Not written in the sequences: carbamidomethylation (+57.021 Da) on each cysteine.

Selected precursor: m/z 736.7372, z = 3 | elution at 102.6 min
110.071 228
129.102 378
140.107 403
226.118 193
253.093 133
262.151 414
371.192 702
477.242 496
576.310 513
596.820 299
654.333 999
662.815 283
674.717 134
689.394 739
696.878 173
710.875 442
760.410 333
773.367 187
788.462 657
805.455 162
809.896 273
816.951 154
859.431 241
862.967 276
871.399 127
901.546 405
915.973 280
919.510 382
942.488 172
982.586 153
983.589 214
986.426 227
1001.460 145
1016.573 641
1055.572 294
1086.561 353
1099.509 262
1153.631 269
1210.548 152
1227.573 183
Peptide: DAK[+56.0262]LDKSQIHDIVLVGGSTR [90%]
PTMs: propionylation on K3
Chemical formula: C95H162N28O32
Backbone bonds with an ion: 12 of 19
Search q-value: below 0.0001
Protein match: Heat shock cognate 71 kDa protein (HSPA8, P11142)
Precursor neutral mass: 2207.190 Da
Peak assignments: 110.071 is imm(H) | 253.093 is internal HD | 371.192 is b3 | 477.242 is y5 | 576.310 is y6 | 596.820 is b10^2 | 654.333 is b11^2 | 674.717 is y18^3 | 689.394 is y7 | 710.875 is b12^2 | 760.410 is b13^2 | 788.462 is y8 | 805.455 is y15^2 | 816.951 is b14^2 | 862.967 is y16^2 | 901.546 is y9 | 919.510 is y17^2 | 942.488 is b8 | 1016.573 is y10 | 1055.572 is b9 | 1153.631 is y11

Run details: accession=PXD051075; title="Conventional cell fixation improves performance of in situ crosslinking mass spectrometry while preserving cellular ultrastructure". Organisms in this study: Escherichia coli and Homo sapiens. Live, formaldehyde-fixed or fixed+permeabilized A549 cells labeled with 1 mM NHS ester for 30 min, Tris-quenched, formaldehyde reversed by boiling, SP3 cleanup, trypsin digest, C18 ZipTip; nanoLC C18 50 cm, Orbitrap Eclipse DDA stepped HCD. Conditions of this sample: strain: A549; material: cells; treatment: 4% formaldehyde fixation; dose: 1 mM labeling reagent; time: 30 min labeling; medium: Ham's F-12K with 10% FBS. Digestion was done with trypsin. Recorded with HCD fragmentation (instrument: Orbitrap Eclipse).